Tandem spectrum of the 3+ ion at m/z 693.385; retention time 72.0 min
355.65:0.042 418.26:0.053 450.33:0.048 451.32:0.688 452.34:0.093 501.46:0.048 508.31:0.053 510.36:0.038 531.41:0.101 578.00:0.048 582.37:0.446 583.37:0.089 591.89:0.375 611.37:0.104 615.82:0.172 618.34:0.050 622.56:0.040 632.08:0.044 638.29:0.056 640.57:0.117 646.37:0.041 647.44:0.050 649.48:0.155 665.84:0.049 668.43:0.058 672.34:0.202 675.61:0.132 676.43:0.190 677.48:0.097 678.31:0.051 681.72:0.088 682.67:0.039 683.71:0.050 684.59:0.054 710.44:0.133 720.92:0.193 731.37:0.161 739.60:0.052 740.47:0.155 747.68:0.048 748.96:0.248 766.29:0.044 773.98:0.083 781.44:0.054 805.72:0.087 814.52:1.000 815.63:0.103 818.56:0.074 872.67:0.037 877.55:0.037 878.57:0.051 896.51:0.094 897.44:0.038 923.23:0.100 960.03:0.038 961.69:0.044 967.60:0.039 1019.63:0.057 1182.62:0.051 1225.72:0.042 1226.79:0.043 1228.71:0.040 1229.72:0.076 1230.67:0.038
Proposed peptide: [TMTpro]-LLSLSSNYDAQMK[TMTpro]
Match confidence: near certain
Matched intensity: 57%; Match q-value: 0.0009; Protein's organism: Homo sapiens; Precursor neutral mass: 2077.133 Da
Annotated peaks: 418.26 [b1]; 451.32 [y1]; 452.34 [y1 isotope]; 510.36 [b7²⁺]; 531.41 [b2]; 582.37 [y2]; 583.37 [y2 isotope]; 591.89 [b8²⁺]; 618.34 [b3]; 640.57 [b9-H2O²⁺]; 649.48 [b9²⁺]; 710.44 [y3]; 748.96 [b11²⁺]; 781.44 [y4]; 805.72 [b12-H2O²⁺]; 814.52 [b12²⁺]; 818.56 [b5]; 878.57 [y5-H2O]; 896.51 [y5]; 897.44 [y5 isotope]; 1019.63 [b7]; 1182.62 [b8]

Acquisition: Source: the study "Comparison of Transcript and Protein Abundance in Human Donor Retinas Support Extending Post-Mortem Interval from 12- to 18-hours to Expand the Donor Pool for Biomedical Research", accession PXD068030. Taxon: Homo sapiens. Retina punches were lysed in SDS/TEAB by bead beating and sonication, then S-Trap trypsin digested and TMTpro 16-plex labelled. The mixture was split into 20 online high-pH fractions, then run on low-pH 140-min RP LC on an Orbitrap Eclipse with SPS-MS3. Recorded for this sample: material: retina (macular punch inferior to fovea); mixed in multiplex: post-mortem interval 12 h and 18 h, 7 donors; fraction: high pH fraction 33% acetonitrile. Proteins were subjected to digestion with trypsin. How were the spectra acquired? On Orbitrap Eclipse, using CID. MS2 resolution: low (0.5 m/z tolerance).